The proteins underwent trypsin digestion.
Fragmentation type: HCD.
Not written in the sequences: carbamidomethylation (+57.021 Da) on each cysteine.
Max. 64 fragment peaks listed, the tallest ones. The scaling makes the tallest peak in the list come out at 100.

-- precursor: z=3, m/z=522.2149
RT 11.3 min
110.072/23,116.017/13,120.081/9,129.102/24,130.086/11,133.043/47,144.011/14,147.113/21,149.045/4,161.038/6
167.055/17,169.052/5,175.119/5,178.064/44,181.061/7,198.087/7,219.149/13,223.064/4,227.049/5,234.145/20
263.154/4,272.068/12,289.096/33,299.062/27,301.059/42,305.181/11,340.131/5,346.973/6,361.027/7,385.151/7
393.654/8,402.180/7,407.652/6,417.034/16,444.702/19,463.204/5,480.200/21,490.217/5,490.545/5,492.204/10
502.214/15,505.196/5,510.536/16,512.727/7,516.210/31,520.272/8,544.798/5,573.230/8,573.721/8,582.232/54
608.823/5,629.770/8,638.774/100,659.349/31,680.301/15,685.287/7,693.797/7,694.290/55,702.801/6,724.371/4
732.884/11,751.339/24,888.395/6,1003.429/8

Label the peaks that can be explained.
- 147.113: y1 +K
- 234.145: y2 +S
- 305.181: y3 +A
- 520.272: y5 +SQ
- 680.301: y6 +C
- 751.339: y7 +A
- 888.395: y8 +H
- 444.702: y8++
- 1003.429: y9 +D
- 502.214: y9++
- 582.232: y10++ +C
- 638.774: y11++ +L
- 702.801: y12++ +Q
- 289.096: b2 +CQ
- 402.180: b3 +L
- 407.652: b6++ +CDH
- 129.102: y1-H2O
- 130.086: y1-NH3
- 573.230: y10-H2O++
- 573.721: y10-NH3++
- 629.770: y11-H2O++
- 693.797: y12-H2O++
- 694.290: y12-NH3++
- 272.068: b2-NH3
- 385.151: b3-NH3
- 133.043: a1
- 516.210: parent-H2O+++
- 110.072: immonium H

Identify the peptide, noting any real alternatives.
CQLCDHACSQASK
Assignment confidence: high
Next best: none close

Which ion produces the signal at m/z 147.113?
m/z 147.113: y1, the last residue (K), charge 1+.

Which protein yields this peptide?
B-cell lymphoma/leukemia 11B (BCL11B, Q9C0K0), residues 457 to 469.